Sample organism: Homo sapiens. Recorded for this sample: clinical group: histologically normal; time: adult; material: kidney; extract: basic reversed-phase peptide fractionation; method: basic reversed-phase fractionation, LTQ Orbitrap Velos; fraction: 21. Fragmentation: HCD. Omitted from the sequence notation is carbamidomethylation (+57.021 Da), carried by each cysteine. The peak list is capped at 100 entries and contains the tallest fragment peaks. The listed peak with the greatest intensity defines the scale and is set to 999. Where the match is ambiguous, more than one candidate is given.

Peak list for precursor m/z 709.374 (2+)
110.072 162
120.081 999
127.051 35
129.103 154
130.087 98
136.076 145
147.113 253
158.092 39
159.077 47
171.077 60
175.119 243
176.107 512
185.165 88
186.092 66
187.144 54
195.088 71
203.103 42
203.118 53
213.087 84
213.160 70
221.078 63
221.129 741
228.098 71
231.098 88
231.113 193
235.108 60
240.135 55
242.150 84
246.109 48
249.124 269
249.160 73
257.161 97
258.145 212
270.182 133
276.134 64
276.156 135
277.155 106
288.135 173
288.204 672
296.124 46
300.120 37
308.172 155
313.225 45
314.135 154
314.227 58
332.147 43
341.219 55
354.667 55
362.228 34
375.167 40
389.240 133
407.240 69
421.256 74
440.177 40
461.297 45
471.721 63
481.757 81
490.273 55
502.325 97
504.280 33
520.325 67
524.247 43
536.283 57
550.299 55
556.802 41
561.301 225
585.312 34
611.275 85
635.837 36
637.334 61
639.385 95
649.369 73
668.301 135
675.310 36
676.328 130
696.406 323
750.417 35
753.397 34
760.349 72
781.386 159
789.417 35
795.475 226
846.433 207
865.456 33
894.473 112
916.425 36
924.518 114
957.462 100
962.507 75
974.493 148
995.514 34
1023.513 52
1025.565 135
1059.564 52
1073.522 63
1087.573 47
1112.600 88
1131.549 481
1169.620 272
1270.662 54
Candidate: FTGSTEVGHLIQ[Deamidated]K, probability 99%
Modified residues: deamidation on Q12 | Molecular formula: C63H100N16O21 | Intensity explained: 46% | Protein match: Aldehyde dehydrogenase X, mitochondrial (ALDH1B1, P30837) | Observed mass: 1416.733 Da | Order not shown by the fragments: none
Annotation:
  110.072 H immonium
  120.081 F immonium
  129.103 y(1)-H2O
  130.087 y(1)-NH3
  147.113 y(1)
  221.129 a(2)
  228.098 internal TGS-H2O
  231.113 b(2)-H2O
  246.109 internal TGS
  249.124 b(2)
  258.145 y(2)-H2O
  276.156 y(2)
  288.135 b(3)-H2O
  308.172 internal GHL
  375.167 b(4)-H2O
  389.240 y(3)
  407.240 internal VGHL
  421.256 internal GHLI
  502.325 y(4)
  504.280 y(9)-H2O 2+
  556.802 y(10) 2+
  585.312 y(11) 2+
  635.837 y(12) 2+
  639.385 y(5)
  696.406 y(6)
  795.475 y(7)
  916.425 b(9)
  924.518 y(8)
  1025.565 y(9)
  1112.600 y(10)
  1169.620 y(11)
  1270.662 y(12)